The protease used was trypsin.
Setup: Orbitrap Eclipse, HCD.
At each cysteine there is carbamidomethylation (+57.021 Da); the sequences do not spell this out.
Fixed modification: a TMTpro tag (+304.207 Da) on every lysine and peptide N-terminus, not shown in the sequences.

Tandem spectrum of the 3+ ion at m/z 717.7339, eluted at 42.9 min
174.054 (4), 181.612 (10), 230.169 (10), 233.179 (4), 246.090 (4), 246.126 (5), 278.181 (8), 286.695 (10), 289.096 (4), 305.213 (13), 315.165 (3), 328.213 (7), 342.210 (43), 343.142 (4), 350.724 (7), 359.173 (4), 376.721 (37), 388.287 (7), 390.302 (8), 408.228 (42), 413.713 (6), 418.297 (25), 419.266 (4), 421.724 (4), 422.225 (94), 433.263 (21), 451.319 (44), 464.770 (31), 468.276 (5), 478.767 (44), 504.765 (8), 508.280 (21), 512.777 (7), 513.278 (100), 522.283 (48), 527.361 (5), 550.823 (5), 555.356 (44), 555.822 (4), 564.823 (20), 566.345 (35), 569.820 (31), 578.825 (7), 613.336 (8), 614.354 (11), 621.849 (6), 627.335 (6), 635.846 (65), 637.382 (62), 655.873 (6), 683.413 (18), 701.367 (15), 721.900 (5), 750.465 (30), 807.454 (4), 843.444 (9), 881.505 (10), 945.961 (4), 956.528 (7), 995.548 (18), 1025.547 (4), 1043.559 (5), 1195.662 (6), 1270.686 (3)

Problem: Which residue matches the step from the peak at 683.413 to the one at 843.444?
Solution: The gap amounts to 160.031; the matching residue is cysteine (C) with carbamidomethylation at residue mass 160.031.

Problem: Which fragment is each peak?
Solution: y1 451.319 | y2 566.345 | y3 637.382 | y4 750.465 | y5 881.505 | y6 995.548 | y8 1195.662 | b1 418.297 | b2 555.356 | b2++ 278.181 | b3 683.413 | b3++ 342.210 | b4 843.444 | b4++ 422.225 | b5 956.528 | b5++ 478.767 | b6 1043.559 | b6++ 522.283 | b7++ 578.825 | b8 1270.686 | b8++ 635.846 | b9++ 701.367 | b4-NH3++ 413.713 | b6-H2O 1025.547 | b6-H2O++ 513.278 | b7-H2O++ 569.820 | b8-NH3++ 627.335 | a1 390.302 | a2 527.361 | int(NM) 246.090 | int(QC) 289.096 | int(SIN) 315.165 | int(INM) 359.173 | tag ion 305.213

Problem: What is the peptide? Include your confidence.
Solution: IHQCISINMLADK
Probability correct: 0.99
Other candidates: nothing close

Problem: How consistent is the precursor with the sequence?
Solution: The expected m/z is 717.7352, making the error -1.8 ppm.

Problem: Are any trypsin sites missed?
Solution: Zero.

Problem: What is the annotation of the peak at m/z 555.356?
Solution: The ion b2 gives the peak at m/z 555.356; it corresponds to the first 2 residues (IH), charge 1+.

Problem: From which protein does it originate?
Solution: Eukaryotic translation initiation factor 3 subunit E (EIF3E, P60228), residues 347 to 359.